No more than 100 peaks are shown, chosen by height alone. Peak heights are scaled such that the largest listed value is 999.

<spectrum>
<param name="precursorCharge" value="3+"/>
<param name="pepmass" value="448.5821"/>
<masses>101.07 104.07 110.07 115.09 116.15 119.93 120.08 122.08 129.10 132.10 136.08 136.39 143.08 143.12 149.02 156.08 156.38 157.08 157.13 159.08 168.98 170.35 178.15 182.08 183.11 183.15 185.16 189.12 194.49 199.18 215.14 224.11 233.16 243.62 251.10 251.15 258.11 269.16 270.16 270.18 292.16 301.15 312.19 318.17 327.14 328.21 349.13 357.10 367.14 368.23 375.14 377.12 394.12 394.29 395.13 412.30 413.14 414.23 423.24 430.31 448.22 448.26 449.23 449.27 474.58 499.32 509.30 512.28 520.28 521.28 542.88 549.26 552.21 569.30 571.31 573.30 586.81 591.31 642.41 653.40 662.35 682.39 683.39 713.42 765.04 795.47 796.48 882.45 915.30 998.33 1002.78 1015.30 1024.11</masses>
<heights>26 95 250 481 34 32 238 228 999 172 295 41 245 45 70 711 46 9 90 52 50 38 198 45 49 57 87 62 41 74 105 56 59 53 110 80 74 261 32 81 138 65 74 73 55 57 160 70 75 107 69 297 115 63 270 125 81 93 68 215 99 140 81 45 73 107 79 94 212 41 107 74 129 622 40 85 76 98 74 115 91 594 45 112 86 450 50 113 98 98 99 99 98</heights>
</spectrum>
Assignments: y1 +H = 156.08; y2 +L = 269.16; y3 +V = 368.23; y5 +GS = 512.28; y6 +G = 569.30; y7 +L = 682.39; y8 +I = 795.47; b2 +AA = 143.08; b3 +D = 258.11; b5 +YK = 549.26; b6 +I = 662.35; y2-H2O = 251.15; a2 = 115.09; int GGSV = 301.15; int DYKI = 520.28; imm(H) = 110.07; imm(Y) = 136.08; y1 M+1 = 157.08; y2 M+1 = 270.16; int DYKI M+1 = 521.28; y7 M+1 = 683.39; y8 M+1 = 796.48
Shortlist:
#1 AADYKILGGSVLH [99%]
Modified residues: none
Elemental formula: C61H98N16O18
Calculated monoisotopic mass: 1342.7245 Da
Precursor mass error: -0.0 ppm
Backbone bonds with an ion: 9 of 12
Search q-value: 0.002
Source protein: Ubiquitin-like protein NEDD8 (NEDD8, Q15843)
Residues: 56-68
Neutral mass: 1342.724 Da
Residues the ladder does not order: Y4-K5, G9-S10

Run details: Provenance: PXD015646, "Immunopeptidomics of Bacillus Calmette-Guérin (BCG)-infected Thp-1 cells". PMA-differentiated THP-1 cells infected with BCG-GFP; lysis, immunoprecipitation with W6/32 (HLA class I), acid elution, RP-HPLC cleanup into two pooled fractions (odd/even); nanoLC-MS/MS on Orbitrap Fusion Lumos, HCD, searched with no enzyme specificity. The sample: organism: Homo sapiens infected with Mycobacterium bovis BCG; strain: THP-1; material: macrophage-like cells (PMA-differentiated); treatment: infection with BCG-GFP; extract: HLA class I-bound peptides (W6/32 immunoprecipitation); fraction: pooled odd HPLC fractions. Note that the peptides were measured with no protease digestion. For these measurements the instrument was Orbitrap Fusion Lumos.